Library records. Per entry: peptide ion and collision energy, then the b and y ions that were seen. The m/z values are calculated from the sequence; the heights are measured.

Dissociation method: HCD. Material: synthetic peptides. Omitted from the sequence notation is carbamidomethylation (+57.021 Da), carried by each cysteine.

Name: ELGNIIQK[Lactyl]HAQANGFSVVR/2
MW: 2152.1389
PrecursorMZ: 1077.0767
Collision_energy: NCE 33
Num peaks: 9
175.119 194 y1+
849.458 271 y8+
977.516 300 y9+
1048.553 526 y10+
1185.612 999 y11+
1375.733 204 b12+
1385.728 453 y12+
1513.787 306 y13+
1626.871 332 y14+

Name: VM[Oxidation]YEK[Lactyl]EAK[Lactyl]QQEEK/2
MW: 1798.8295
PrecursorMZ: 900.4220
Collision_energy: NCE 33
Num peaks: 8
147.113 238 y1+
247.111 999 b2+
276.155 145 y2+
410.174 279 b3+
533.257 179 y4+
661.315 221 y5+
932.468 590 y7+
1061.511 279 y8+

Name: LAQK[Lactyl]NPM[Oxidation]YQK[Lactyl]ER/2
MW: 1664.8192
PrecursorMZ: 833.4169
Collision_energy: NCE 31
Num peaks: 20
175.119 437 y1+
185.128 155 b2+
304.162 158 y2+
313.187 284 b3+
504.278 108 y3+
513.303 281 b4+
520.247 229 y7++
577.269 70 y8++
627.346 109 b5+
632.336 151 y4+
677.327 29 y9++
681.840 7 b10++
724.399 5 b6+
741.356 64 y10++
795.400 147 y5+
1034.498 12 b8+
1039.488 999 y7+
1153.531 352 y8+
1353.647 142 y9+
1481.705 9 y10+

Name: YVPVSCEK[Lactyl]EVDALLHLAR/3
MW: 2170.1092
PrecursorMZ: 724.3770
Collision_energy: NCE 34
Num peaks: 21
175.119 393 y1+
246.156 278 y2+
248.653 108 y4++
263.139 205 b2+
305.195 82 y5++
359.240 414 y3+
361.737 48 y6++
397.256 110 y7++
496.299 932 y4+
546.292 50 b5+
609.383 862 y5+
668.883 123 y11++
722.467 327 y6+
733.404 61 y12++
793.504 552 y7+
906.945 44 b15++
908.531 999 y8+
1007.600 572 y9+
1136.642 619 y10+
1336.758 296 y11+
1465.801 110 y12+

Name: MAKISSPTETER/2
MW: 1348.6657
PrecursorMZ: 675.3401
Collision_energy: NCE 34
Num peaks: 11
175.119 75 y1+
304.162 11 y2+
366.680 9 y6++
405.209 42 y3+
410.196 4 y7++
534.252 8 y4+
635.299 12 y5+
732.352 264 y6+
819.384 233 y7+
906.416 999 y8+
1019.500 500 y9+

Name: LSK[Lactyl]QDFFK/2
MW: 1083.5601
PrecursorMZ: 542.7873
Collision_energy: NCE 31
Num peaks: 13
147.113 999 y1+
201.123 716 b2+
294.181 568 y2+
401.239 213 b3+
441.250 195 y3+
442.729 203 y6++
529.298 27 b4+
556.277 144 y4+
644.325 105 b5+
684.335 382 y5+
884.451 348 y6+
938.462 21 b7+
971.483 945 y7+

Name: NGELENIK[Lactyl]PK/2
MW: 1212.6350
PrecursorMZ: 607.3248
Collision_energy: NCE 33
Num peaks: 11
147.113 278 y1+
244.166 999 y2+
414.198 20 b4+
444.282 685 y3+
543.241 27 b5+
557.366 141 y4+
671.409 517 y5+
800.451 870 y6+
913.535 485 y7+
1042.578 52 y8+
1099.599 88 y9+

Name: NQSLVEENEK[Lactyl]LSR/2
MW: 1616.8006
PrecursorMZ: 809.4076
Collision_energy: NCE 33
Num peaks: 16
175.119 150 y1+
243.109 595 b2+
262.151 125 y2+
330.141 194 b3+
375.235 105 y3+
443.225 39 b4+
542.293 28 b5+
575.351 104 y4+
704.394 70 y5+
800.378 17 b7+
818.437 224 y6+
947.479 315 y7+
1076.522 999 y8+
1175.590 927 y9+
1288.674 354 y10+
1375.706 796 y11+